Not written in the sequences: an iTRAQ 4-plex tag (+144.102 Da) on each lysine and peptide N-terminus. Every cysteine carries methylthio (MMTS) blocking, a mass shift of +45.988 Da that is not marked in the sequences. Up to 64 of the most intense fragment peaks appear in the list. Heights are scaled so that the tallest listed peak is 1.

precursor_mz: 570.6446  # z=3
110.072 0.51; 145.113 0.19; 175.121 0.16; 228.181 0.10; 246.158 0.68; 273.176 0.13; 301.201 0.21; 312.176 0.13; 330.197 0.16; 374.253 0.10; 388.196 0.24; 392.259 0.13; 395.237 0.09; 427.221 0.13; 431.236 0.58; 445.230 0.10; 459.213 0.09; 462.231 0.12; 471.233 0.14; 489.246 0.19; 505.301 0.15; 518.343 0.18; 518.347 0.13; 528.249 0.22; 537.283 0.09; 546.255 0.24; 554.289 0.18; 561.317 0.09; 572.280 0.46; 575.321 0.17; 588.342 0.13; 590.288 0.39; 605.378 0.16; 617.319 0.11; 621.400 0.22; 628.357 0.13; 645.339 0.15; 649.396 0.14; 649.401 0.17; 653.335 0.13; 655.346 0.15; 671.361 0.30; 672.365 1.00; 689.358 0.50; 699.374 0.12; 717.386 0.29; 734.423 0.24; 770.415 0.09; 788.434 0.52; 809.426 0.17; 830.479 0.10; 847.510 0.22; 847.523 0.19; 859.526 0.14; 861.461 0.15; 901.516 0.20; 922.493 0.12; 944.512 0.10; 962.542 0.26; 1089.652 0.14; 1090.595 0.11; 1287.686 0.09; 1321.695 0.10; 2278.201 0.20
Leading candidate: QDTTVVIHPLTDAR (0.99)
Mods: only the fixed ones; Molecular formula: C71[13C]3H124N21[15N]O24; Theoretical neutral mass: 1708.9230 Da; Share of listed intensity explained: 47%; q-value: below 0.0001; Order not fixed by the main ion series: Q1-D2, T11-D12
Matched peaks: y6 672.37 | y2 246.16 | b6 788.43 | imm H 110.07 | b5 689.36 | b4-H2O 572.28 | b4 590.29 | b5-H2O 671.36 | b2 388.20 | b7 901.52 | b3 489.25 | y5 575.32 | y7 809.43 | y1 175.12 | y6-NH3 655.35 | b3-H2O 471.23 | PLTD internal 427.22 | y4 462.23 | y8 922.49 | b6-H2O 770.42

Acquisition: Sample: Acidithiobacillus ferrooxidans ATCC 53993. Enzymatic digestion was performed using trypsin. Acquired on TripleTOF 5600.